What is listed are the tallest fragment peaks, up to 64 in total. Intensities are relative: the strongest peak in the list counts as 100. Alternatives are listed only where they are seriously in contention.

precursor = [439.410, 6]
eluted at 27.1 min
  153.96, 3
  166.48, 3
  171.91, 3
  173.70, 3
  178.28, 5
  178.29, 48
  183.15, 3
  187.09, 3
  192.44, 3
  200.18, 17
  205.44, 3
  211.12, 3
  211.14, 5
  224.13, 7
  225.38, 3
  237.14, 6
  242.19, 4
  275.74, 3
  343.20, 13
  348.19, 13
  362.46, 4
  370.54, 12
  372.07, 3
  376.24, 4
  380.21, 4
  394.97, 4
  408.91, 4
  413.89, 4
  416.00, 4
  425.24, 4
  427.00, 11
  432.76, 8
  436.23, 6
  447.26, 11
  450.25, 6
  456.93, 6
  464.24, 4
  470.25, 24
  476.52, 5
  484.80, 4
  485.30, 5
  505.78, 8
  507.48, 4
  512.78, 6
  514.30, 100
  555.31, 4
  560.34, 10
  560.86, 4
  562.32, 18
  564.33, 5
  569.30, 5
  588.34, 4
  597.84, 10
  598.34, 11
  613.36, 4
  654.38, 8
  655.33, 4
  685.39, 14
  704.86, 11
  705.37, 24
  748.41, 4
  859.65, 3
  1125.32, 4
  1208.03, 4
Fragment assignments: 237.14 is b2, 343.20 is y9+++, 432.76 is y8++, 464.24 is b8++, 470.25 is b13+++, 505.78 is y9-NH3++, 514.30 is y9++, 569.30 is b10++, 704.86 is b13++
Likeliest peptide: VHMAHITHPLVGDPVYGGRPRPPK
Match confidence: highly likely
Mods: none
Theoretical neutral mass: 2630.4016 Da
Explained intensity: 32%
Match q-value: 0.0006
Protein match: Ribosomal large subunit pseudouridine synthase D (rluD, Q8X9F0)
Protein positions: 238-261

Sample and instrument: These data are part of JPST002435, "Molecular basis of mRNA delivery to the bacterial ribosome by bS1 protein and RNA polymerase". The sample originates from Escherichia coli. Sample details: fraction: peptide SEC fraction 8. Digestion: trypsin. Fragmentation was carried out by HCD, with Orbitrap Fusion Lumos as the instrument.